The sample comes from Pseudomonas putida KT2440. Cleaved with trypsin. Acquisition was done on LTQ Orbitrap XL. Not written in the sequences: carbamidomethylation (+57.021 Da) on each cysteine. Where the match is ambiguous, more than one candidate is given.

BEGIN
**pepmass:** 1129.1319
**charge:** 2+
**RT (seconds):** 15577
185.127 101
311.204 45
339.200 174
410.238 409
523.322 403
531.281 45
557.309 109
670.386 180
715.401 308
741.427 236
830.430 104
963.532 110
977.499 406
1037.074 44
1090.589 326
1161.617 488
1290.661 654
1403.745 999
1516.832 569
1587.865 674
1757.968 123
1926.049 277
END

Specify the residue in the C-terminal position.
Arginine [R].

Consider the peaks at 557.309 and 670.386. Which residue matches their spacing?
Gap of 113.077 observed, consistent with residue mass 113.084 for leucine or isoleucine (L/I).

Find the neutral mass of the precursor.
The calculation (m/z − 1.00728) × 2 returns 2256.249 Da.

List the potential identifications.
{"AIFPAGLAILEAIFDALELNR": "confident, 99%"}

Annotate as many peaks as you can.
- b2, 185.13
- int(PAGL), 339.20
- int(PAGLA), 410.24
- int(PAGLAI), 523.32
- y4, 531.28
- b6, 557.31
- b7, 670.39
- y6, 715.40
- b8, 741.43
- y7, 830.43
- y18 2+, 963.53
- y8, 977.50
- y19 2+, 1037.07
- y9, 1090.59
- y10, 1161.62
- y11, 1290.66
- y12, 1403.75
- y13, 1516.83
- y14, 1587.87
- y16, 1757.97
- y18, 1926.05

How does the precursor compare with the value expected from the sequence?
Calculated m/z: 1129.1332; error: -1.1 ppm.

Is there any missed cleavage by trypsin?
No missed cleavages.